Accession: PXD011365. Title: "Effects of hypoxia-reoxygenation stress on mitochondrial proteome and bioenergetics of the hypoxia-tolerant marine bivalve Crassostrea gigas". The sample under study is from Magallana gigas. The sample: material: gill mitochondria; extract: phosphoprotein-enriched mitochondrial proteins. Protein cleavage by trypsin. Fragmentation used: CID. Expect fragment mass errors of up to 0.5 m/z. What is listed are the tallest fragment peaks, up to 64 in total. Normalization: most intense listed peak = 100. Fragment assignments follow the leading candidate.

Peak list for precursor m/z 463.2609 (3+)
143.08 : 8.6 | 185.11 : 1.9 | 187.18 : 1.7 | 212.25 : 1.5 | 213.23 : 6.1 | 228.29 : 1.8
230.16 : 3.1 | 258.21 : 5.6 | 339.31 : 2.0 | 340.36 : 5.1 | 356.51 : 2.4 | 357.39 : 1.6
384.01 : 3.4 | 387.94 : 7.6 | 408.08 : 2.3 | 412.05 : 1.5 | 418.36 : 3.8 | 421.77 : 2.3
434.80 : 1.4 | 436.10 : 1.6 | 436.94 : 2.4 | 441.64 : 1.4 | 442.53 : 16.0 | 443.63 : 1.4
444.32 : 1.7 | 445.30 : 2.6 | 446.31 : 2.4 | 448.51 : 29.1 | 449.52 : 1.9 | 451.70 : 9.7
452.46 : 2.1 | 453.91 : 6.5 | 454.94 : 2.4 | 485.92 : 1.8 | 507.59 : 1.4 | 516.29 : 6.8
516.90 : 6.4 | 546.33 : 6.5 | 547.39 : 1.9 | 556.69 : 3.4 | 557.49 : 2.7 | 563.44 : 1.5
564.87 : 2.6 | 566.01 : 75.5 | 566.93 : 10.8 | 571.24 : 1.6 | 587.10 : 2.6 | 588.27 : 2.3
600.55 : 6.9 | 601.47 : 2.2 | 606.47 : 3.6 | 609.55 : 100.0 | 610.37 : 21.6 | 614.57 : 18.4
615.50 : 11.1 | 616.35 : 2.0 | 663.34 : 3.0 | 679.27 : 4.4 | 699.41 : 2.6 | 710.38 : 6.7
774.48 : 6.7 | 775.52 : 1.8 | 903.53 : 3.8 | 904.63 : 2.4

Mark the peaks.
418.36 is y4 | 546.33 is y5 +Q | 774.48 is y7 +PM | 387.94 is y7^2 | 903.53 is y8 +E | 516.29 is y9^2 +K | 566.01 is y10^2 +V | 609.55 is y11^2 +S | 258.21 is b2 +[+57.0215]-IS | 614.57 is b5 +VKE | 356.51 is b6^2 +P | 421.77 is b7^2 +M | 564.87 is b10^2 +QTG | 143.08 is a1 | 230.16 is a2 | 547.39 is y5 M+1 | 775.52 is y7 M+1 | 904.63 is y8 M+1

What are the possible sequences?
[+57.0215]-ISVKEPMQTGIK
Confidence: fairly confident, 85%

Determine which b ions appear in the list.
b2, b5, b6, b7 and b10.

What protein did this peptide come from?
ATP synthase subunit alpha (CGI_10024501, K1R6Z7), residues 184 to 195 (other genes whose proteins hold it: 2).

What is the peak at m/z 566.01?
The peak at m/z 566.01 is assigned to y10^2, which represents the last 10 residues (VKEPMQTGIK), charge 2+.